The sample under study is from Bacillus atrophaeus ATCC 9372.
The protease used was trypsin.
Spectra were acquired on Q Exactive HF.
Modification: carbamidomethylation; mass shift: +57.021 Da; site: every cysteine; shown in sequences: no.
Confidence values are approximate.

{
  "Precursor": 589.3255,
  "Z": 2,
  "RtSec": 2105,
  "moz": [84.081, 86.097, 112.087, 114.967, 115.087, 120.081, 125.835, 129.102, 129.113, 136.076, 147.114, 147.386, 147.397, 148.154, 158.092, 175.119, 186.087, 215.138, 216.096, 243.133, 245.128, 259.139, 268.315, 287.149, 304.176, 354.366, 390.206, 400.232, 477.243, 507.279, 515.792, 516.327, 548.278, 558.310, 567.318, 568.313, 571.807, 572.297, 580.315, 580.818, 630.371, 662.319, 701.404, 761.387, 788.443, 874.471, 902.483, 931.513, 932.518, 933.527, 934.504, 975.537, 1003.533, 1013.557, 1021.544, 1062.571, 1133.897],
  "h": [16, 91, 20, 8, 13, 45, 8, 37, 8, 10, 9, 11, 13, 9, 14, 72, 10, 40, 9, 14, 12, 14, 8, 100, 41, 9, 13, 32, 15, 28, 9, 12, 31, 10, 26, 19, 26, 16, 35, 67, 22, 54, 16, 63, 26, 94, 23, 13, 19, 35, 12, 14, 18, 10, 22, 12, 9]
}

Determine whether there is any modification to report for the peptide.
No, none.

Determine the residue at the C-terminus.
R, arginine.

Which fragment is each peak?
86.097 [Imm-L/I], 112.087 [Imm-R-NH3], 120.081 [Imm-F], 129.113 [Imm-R], 158.092 [y1-NH3], 175.119 [y1], 186.087 [int(NA)], 216.096 [int(NT)], 259.139 [y2-NH3], 287.149 [b2-NH3], 304.176 [b2], 390.206 [y3], 400.232 [b3-NH3], 477.243 [y4], 507.279 [y9-NH3²⁺], 515.792 [y9²⁺], 516.327 [b4], 548.278 [y5], 580.315 [precursor-H2O²⁺], 580.818 [precursor-NH3²⁺], 630.371 [b5], 662.319 [y6], 701.404 [b6], 761.387 [y7], 788.443 [b7], 874.471 [y8], 902.483 [b8], 975.537 [a9], 1003.533 [b9], 1013.557 [y9-NH3]

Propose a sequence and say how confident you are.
{"FRIVNASNTR": "99%"}